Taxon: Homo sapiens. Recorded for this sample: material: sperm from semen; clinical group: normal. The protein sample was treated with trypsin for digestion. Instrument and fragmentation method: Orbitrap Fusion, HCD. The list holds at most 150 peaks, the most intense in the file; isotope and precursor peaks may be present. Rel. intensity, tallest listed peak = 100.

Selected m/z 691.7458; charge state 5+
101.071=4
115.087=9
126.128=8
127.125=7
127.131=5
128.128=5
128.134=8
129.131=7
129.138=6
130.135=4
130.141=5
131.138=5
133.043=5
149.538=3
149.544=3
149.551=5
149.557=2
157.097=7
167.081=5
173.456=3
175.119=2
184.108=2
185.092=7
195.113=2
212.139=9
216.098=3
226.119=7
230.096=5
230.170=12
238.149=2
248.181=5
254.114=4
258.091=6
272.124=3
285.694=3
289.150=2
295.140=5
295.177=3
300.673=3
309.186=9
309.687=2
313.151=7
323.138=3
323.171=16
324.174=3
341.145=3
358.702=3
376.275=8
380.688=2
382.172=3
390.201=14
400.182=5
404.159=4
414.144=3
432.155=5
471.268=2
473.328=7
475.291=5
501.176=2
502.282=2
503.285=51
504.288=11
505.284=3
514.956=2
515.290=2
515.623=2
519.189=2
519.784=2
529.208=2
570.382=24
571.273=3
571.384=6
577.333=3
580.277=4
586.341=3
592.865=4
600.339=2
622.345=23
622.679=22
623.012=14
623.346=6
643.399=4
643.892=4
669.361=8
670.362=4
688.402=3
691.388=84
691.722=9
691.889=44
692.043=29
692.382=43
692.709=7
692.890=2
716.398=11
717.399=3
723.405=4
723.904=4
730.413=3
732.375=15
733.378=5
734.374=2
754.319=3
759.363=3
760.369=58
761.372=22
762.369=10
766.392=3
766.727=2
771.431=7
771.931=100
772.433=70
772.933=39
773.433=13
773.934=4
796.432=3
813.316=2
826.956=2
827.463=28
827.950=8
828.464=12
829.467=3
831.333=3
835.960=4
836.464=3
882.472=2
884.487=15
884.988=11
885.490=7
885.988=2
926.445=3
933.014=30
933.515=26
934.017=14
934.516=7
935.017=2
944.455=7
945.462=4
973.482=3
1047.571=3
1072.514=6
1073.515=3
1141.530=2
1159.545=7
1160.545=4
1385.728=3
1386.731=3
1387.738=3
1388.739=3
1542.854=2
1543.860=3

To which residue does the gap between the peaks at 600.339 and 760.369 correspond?
The peaks are 160.030 apart, matching cysteine (C) with carbamidomethylation with residue mass 160.031.

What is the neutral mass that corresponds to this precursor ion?
The calculation (m/z − 1.00728) × 5 returns 3453.693 Da.

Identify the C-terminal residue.
Lysine, symbol K.

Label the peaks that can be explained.
  376.275 y1+
  473.328 y2+
  570.382 y3+
  285.694 y3++
  730.413 y4+
  827.463 y5+
  592.865 y6++
  723.405 y8++
  1542.854 y9+
  771.931 y9++
  514.956 y9+++
  835.960 y10++
  884.487 y11++
  933.014 y12++
  622.345 y12+++
  390.201 b1+
  503.285 b2+
  600.339 b3+
  760.369 b4+
  944.455 b6+
  1072.514 b7+
  1159.545 b8+
  826.956 y10-H2O++
  926.445 b6-H2O+
  1141.530 b8-H2O+
  475.291 a2+
  732.375 a4+
  157.097 internal-PS-CO
  167.081 internal-PS-H2O
  185.092 internal-PS
  195.113 internal-PP
  216.098 internal-SQ
  226.119 internal-PQ
  230.096 internal-PC[+57.0215]-CO
  254.114 internal-SPS-H2O
  258.091 internal-PC[+57.0215]
  272.124 internal-SPS
  295.140 internal-PSQ-H2O
  313.151 internal-PSQ
  323.171 internal-PPQ
  400.182 internal-PSQS
  432.155 internal-PSSC[+57.0215]
  529.208 internal-PSSC[+57.0215]P
  716.398 internal-PC[+57.0215]TK[+229.1629]
  973.482 internal-PC[+57.0215]TK[+229.1629]PC[+57.0215]
  101.071 Imm-Q
  133.043 Imm-C(cam)
  230.170 cleaved tag
  126.128 tag reporter
  127.125 tag reporter
  127.131 tag reporter
  128.128 tag reporter
  128.134 tag reporter
  129.131 tag reporter
  129.138 tag reporter
  130.135 tag reporter
  130.141 tag reporter
  131.138 tag reporter
  324.174 internal-PPQ M+1
  504.288 b2+ M+1
  515.290 y9+++ M+1
  515.623 y9+++ M+2
  571.384 y3+ M+1
  622.679 y12+++ M+1
  623.012 y12+++ M+2
  623.346 y12+++ M+3
  717.399 internal-PC[+57.0215]TK[+229.1629] M+1
  723.904 y8++ M+1
  733.378 a4+ M+1
  761.372 b4+ M+1
  762.369 b4+ M+2
  772.433 y9++ M+1
  772.933 y9++ M+2
  773.433 y9++ M+3
  828.464 y5+ M+1
  829.467 y5+ M+2
  836.464 y10++ M+1
  884.988 y11++ M+1
  885.490 y11++ M+2
  885.988 y11++ M+3
  933.515 y12++ M+1
  934.017 y12++ M+2
  934.516 y12++ M+3
  945.462 b6+ M+1
  1073.515 b7+ M+1
  1160.545 b8+ M+1
  1543.860 y9+ M+1

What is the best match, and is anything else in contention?
  [+229.1629]-C[+57.0215]LPC[+57.0215]PSQSPSSC[+57.0215]PPQPC[+57.0215]TK[+229.1629]PC[+57.0215]PPK[+229.1629]	99%